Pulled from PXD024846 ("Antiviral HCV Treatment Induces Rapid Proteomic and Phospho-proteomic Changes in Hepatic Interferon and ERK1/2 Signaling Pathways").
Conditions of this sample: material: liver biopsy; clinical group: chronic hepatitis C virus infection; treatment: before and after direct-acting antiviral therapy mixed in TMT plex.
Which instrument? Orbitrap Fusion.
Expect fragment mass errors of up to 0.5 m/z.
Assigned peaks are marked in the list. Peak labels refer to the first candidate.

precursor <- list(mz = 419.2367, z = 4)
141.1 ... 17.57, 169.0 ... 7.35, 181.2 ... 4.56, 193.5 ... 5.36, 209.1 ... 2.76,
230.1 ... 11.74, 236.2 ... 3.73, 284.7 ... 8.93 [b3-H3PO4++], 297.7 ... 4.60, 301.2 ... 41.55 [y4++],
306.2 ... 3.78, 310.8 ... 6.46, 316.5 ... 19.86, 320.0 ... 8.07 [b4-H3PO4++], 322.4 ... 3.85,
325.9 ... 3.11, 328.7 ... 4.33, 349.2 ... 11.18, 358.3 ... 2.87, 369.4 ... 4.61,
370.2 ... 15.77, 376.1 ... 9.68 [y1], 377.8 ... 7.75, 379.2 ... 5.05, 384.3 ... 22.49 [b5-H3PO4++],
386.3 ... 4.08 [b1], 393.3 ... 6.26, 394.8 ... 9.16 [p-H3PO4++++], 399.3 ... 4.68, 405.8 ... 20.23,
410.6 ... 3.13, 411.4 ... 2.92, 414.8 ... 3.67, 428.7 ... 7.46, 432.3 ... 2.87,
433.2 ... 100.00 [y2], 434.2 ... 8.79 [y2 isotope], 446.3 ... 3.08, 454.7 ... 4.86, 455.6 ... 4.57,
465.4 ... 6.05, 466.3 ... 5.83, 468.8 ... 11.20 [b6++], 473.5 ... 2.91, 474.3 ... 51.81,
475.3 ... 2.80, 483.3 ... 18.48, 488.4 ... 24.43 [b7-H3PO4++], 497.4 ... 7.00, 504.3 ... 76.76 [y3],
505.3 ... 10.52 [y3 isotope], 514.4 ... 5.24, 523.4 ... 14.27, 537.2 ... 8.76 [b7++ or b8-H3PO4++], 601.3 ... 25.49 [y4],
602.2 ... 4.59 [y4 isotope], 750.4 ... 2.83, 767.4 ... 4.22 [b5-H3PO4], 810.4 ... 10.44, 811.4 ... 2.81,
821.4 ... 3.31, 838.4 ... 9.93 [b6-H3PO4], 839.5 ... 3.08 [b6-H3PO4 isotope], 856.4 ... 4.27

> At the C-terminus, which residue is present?
The residue is lysine (K).

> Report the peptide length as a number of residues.
It contains 11 residues.

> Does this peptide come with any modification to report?
Yes. Modification entry: a TMT 6/10/11-plex tag on the N-terminus, phosphorylation on S3 and a TMT 6/10/11-plex tag on K11.

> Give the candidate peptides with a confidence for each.
[TMT6plex]-RLS[Phospho]AQAHPAGK[TMT6plex]
Confidence: 99%
Competing matches: nothing close